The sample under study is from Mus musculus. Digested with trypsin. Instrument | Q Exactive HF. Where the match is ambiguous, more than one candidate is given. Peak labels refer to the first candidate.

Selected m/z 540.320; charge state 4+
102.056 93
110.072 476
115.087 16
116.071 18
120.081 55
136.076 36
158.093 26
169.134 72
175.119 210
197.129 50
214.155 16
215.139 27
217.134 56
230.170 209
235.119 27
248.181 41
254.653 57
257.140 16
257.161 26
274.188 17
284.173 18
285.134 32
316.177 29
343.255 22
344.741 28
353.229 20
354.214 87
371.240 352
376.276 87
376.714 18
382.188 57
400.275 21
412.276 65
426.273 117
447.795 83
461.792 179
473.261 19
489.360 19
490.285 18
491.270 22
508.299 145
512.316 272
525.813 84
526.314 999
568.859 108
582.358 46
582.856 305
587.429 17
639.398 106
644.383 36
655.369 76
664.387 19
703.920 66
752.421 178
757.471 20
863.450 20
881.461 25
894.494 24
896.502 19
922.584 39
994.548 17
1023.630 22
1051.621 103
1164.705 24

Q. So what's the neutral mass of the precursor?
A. Subtract 1.00728 from the m/z and multiply the result by 4: 2157.251 Da.

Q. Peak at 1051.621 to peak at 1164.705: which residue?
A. Delta = 113.084; match: leucine or isoleucine (L/I) (residue mass 113.084).

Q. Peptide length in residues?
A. 14 residues.

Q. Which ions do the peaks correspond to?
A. 175.119 is y1+; 274.188 is y2+; 371.240 is y3+; 508.299 is y4+; 254.653 is y4++; 655.369 is y5+; 752.421 is y6+; 376.714 is y6++; 881.461 is y7+; 994.548 is y8+; 587.429 is b1+; 344.741 is b2++; 426.273 is b3++; 922.584 is b4+; 461.792 is b4++; 1051.621 is b5+; 526.314 is b5++; 1164.705 is b6+; 582.856 is b6++; 639.398 is b7++; 703.920 is b8++; 158.093 is y1-NH3+; 257.161 is y2-NH3+; 353.229 is y3-H2O+; 354.214 is y3-NH3+; 490.285 is y4-H2O+; 491.270 is y4-NH3+; 863.450 is y7-H2O+; 1023.630 is a5+; 169.134 is PV-CO internal; 197.129 is PV internal; 235.119 is HP internal; 257.140 is FH-CO internal; 285.134 is FH internal; 382.188 is PFH internal; 102.056 is imm(E); 110.072 is imm(H); 120.081 is imm(F); 136.076 is imm(Y); 230.170 is intact tag

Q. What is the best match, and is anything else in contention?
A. (+229.16)-K(+229.16)TYAEILEPFHPVR (0.99)